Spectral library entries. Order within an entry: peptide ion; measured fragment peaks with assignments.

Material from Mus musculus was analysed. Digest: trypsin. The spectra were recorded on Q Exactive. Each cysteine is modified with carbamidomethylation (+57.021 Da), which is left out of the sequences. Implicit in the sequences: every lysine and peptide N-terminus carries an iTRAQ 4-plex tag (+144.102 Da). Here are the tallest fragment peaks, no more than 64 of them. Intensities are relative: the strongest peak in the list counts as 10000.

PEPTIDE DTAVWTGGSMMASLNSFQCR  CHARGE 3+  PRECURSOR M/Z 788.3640
mz[1213.546]=1681 [y10]; mz[1150.527]=402 [b10]; mz[1132.522]=920 [b10-H2O]; mz[1082.504]=3110 [y9]; mz[1065.480]=657 [y9-NH3]
mz[1064.495]=442 [y9-H2O]; mz[1019.493]=2178 [b9]; mz[1011.467]=3586 [y8]; mz[1001.480]=2915 [b9-H2O]; mz[994.443]=723 [y8-NH3]
mz[991.503]=468 [a9]; mz[932.459]=1204 [b8]; mz[924.436]=1593 [y7]; mz[918.506]=427; mz[875.438]=529 [b7]
mz[818.417]=1643 [b6]; mz[811.352]=4912 [y6]; mz[800.404]=805 [b6-H2O]; mz[794.325]=1210 [y6-NH3]; mz[774.388]=394
mz[717.370]=2930 [b5]; mz[697.309]=2097 [y5]; mz[689.369]=984 [a5]; mz[676.379]=1137; mz[673.381]=738
mz[671.350]=693; mz[610.276]=1320 [y4]; mz[531.290]=10000 [b4]; mz[503.364]=391; mz[503.295]=1302 [a4]
mz[466.734]=525; mz[463.207]=1263 [y3]; mz[462.282]=450; mz[446.181]=597 [y3-NH3]; mz[432.221]=6255 [b3]
mz[429.216]=785; mz[428.170]=402; mz[414.210]=431 [b3-H2O]; mz[409.712]=468; mz[404.226]=598 [a3]
mz[390.284]=440; mz[388.194]=1227; mz[361.184]=661 [b2]; mz[335.150]=1176 [y2]; mz[318.123]=975 [y2-NH3]
mz[291.215]=1493; mz[285.119]=482; mz[260.137]=485 [b1]; mz[216.098]=435 [int(TGG)]; mz[202.082]=707 [int(NS)]
mz[201.123]=498 [int(SL)]; mz[184.071]=498 [int(NS-H2O)]; mz[175.119]=2113 [y1]; mz[175.090]=431; mz[173.129]=815 [int(SL-CO)]
mz[159.092]=1192 [immonium W]; mz[159.077]=488 [int(TG)]; mz[158.092]=684 [y1-NH3]; mz[145.109]=649 [whole tag]; mz[136.076]=542
mz[130.065]=1288; mz[120.081]=951 [immonium F]; mz[110.071]=554; mz[104.053]=2236 [immonium M]
Probability correct: 99%